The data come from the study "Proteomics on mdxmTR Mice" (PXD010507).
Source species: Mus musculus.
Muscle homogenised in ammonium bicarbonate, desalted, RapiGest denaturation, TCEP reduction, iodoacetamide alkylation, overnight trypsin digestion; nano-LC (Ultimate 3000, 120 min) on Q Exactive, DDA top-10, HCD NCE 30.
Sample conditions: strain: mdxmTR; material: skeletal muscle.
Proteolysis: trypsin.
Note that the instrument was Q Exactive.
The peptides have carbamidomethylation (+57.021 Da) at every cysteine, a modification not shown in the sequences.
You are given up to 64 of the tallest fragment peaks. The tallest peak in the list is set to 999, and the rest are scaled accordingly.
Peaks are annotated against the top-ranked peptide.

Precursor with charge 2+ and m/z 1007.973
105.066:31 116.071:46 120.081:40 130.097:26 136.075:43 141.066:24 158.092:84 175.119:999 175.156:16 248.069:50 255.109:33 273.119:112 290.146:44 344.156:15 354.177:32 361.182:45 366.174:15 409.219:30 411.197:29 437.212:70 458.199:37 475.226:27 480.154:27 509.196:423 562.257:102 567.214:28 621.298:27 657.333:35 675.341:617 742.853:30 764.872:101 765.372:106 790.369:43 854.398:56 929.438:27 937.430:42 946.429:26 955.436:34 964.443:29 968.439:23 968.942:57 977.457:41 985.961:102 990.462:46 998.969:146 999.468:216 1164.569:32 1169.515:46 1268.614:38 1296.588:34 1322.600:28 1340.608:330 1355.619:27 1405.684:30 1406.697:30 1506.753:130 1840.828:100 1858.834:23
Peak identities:
immonium F 120.081
b2-H2O 141.066
y1-NH3 158.092
y1 175.119
b4-H2O 255.109
b4 273.119
y2 290.146
y3-NH3 344.156
b5-H2O 354.177
y3 361.182
y4-NH3 458.199
y4 475.226
b6 509.196
y5 562.257
y6-H2O 657.333
y6 675.341
y7 790.369
y8 937.430
parent-H2O++ 998.969
parent-NH3++ 999.468
y11 1164.569
b15-H2O 1322.600
b15 1340.608
y15 1506.753
b20 1840.828
Proposed peptides:
1. GTGGVDTAAVGAVFDISNADR, carrying a sodium ion in place of a proton (+21.982 Da) at an undetermined site, 0.90
Protein's organism: Mus musculus